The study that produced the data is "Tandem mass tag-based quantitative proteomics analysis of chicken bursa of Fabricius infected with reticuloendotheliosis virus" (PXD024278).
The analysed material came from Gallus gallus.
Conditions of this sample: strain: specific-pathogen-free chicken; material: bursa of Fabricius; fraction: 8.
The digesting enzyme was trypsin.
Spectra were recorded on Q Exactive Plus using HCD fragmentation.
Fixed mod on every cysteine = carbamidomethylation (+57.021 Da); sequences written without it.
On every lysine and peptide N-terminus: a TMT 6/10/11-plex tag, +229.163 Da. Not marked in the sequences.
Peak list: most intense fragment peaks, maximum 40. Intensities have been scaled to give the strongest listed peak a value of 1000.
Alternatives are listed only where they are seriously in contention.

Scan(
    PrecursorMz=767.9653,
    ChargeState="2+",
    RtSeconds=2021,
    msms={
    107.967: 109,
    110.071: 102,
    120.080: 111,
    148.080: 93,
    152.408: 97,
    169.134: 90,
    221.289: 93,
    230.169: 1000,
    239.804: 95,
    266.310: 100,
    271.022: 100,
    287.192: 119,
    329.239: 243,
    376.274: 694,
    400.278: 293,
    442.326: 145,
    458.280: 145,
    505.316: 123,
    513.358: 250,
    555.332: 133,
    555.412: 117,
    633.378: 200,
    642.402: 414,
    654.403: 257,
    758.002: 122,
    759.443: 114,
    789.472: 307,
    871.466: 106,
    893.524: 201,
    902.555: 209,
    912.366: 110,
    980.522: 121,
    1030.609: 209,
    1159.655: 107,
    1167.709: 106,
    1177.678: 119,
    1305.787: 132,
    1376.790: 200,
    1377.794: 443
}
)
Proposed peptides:
#1 GLLEFLQEK (confident)
Modifications: only the fixed ones; Formula: C66[13C]8H121N13[15N]2O19; Mass error: -0.8 ppm; Intensity explained: 56%; Protein: RNA helicase (DHX34, A0A8V0XZB8); Location: 947-955; Precursor neutral mass: 1533.916 Da; Order taken from the database: none
Labelled peaks: tag ion = 230.169, y1 = 376.274, b4 = 642.402, b5 = 789.472, b2 = 400.278, b3 = 513.358, b6 = 902.555, b7 = 1030.609, y5 = 893.524, y3 = 633.378, y2 = 505.316, b1 = 287.192, p-NH3++ = 759.443, imm(F) = 120.080, b8 = 1159.655